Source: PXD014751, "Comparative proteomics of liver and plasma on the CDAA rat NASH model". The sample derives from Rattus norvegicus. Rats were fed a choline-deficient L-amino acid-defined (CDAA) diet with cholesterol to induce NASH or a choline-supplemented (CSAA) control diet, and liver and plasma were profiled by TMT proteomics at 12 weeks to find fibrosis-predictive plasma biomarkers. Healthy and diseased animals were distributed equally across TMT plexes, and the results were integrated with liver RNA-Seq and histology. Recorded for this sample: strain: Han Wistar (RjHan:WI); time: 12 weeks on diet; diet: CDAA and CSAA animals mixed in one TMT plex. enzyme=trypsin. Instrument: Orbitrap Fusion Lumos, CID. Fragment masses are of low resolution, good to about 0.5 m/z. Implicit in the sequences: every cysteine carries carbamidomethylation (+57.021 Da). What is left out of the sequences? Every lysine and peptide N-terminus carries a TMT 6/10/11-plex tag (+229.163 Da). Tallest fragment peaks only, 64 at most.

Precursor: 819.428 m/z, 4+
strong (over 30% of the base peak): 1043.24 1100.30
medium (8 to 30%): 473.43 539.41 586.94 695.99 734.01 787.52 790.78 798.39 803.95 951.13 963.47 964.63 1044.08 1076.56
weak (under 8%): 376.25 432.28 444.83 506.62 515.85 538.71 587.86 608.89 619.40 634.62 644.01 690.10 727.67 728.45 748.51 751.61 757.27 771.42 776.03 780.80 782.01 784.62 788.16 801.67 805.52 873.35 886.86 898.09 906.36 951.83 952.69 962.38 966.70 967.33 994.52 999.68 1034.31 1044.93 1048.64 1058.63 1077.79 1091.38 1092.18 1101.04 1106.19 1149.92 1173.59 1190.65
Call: LYLEGTGINPSPVDLHEQQLSLNQHSR
Posterior probability: 90%
Alternative assignments: -
PTMs: only the fixed ones
Formula: C140[13C]4H229N40[15N]O46
Cleavages seen: 9 of 26
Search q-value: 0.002
Source protein: NAD kinase 2, mitochondrial (Nadk2, Q1HCL7)
Observed mass: 3273.683 Da
Residues whose order the peaks leave open: L1-L3, P12-R27
Annotation:
951.13 y16^2
994.52 y17^2
1043.24 y18^2
695.99 y18^3
1100.30 y19^2
734.01 y19^3
790.78 y21^3
619.40 b3
748.51 b4
805.52 b5
906.36 b6
963.47 b7
1076.56 b8
1190.65 b9
787.52 b5-18
1173.59 b9-17
964.63 b7+i